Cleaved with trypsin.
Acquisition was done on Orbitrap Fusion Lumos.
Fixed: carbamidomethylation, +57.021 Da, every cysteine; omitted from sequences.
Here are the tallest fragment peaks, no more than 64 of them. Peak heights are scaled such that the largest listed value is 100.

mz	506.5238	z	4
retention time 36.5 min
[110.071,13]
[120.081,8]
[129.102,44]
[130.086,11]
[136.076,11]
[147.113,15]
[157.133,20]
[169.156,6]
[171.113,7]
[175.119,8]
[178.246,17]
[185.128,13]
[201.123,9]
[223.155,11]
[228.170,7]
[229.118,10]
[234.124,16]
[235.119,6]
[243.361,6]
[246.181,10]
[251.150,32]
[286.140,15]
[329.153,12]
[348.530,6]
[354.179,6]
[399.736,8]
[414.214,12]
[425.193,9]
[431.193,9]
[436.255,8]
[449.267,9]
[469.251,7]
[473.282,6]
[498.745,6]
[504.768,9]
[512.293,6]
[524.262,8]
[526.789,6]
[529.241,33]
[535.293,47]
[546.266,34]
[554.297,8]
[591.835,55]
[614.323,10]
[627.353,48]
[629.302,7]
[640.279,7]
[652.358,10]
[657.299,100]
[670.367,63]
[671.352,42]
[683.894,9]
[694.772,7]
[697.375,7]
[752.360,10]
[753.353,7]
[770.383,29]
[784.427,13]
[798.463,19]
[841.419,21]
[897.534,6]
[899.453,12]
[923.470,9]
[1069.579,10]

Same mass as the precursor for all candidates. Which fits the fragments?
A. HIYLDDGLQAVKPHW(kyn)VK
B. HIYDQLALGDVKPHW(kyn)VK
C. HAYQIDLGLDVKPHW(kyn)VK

B
b and y ions with a match: 10 for A, 20 for B and 10 for C.

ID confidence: 0.90
Assignments:
y1: 147.113
y2: 246.181
y3: 436.255
y5: 670.367
y6: 798.463
y6++: 399.736
y7: 897.534
y7++: 449.267
y9: 1069.579
y9++: 535.293
y10++: 591.835
y11++: 627.353
y12++: 683.894
b2: 251.150
b3: 414.214
b4: 529.241
b5: 657.299
b5++: 329.153
b6: 770.383
b7: 841.419
y1-H2O: 129.102
y1-NH3: 130.086
y2-H2O: 228.170
b6-NH3: 753.353
a2: 223.155
a5: 629.302
LA-CO internal: 157.133
LG internal: 171.113
LA internal: 185.128
PH internal: 235.119
LGD internal: 286.140
PHW(kyn) internal: 425.193
PHW(kyn)V internal: 524.262
H immonium: 110.071
Y immonium: 136.076